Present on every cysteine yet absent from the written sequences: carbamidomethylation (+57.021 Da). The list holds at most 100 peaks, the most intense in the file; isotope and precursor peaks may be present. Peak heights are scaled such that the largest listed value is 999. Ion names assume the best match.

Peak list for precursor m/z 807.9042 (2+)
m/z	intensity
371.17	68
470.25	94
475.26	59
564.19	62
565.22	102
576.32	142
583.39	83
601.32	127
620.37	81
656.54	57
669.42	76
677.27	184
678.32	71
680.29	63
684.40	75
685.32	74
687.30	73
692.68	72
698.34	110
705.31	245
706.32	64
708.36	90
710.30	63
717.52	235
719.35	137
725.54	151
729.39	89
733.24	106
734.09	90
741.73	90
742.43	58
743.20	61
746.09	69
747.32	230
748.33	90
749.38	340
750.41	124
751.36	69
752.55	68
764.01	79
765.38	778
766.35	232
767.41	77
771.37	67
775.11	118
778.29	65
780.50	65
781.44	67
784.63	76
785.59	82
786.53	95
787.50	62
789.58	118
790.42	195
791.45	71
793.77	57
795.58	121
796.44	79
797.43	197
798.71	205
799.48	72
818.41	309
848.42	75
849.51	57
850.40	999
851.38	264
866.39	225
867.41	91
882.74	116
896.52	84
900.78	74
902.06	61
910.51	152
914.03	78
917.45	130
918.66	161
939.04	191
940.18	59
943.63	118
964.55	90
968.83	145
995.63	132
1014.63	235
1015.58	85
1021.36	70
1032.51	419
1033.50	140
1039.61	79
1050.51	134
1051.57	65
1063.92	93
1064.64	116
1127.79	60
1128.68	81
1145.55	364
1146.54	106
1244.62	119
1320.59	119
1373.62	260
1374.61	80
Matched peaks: 371.17 [b3+], 470.25 [b4+], 475.26 [y4+], 576.32 [y5+], 583.39 [b5+], 680.29 [b6-H2O+], 698.34 [b6+], 705.31 [y6+], 706.32 [y6+ M+1], 725.54 [b13++], 780.50 [b7-NH3+], 797.43 [b7+], 818.41 [y7+], 910.51 [b8+], 917.45 [y8+], 1032.51 [y9+], 1033.50 [y9+ M+1], 1039.61 [b9+], 1145.55 [y10+], 1146.54 [y10+ M+1], 1244.62 [y11+], 1373.62 [y12+], 1374.61 [y12+ M+1]
Potential peptides: {"LQEVIDVLETDGHF": "firm, 99%"}
Modified residues: none | Precursor mass error: +0.1 ppm | Intensity explained: 26% | Bonds covered: 10 of 13 | Species: Homo sapiens | Order not fixed by the main ion series: L1-Q2, D11-H13

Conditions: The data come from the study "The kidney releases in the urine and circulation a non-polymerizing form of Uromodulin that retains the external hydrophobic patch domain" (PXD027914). Species of origin: Homo sapiens. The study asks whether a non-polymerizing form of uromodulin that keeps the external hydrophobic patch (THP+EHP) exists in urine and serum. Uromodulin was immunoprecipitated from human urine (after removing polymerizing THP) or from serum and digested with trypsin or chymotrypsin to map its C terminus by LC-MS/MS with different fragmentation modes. Recorded for this sample: method: Orbitrap Fusion Lumos, chymotrypsin digest, CID. Protease for the digest: chymotrypsin. Fragmentation was done with CID. Fragment m/z values are accurate only to about 0.5.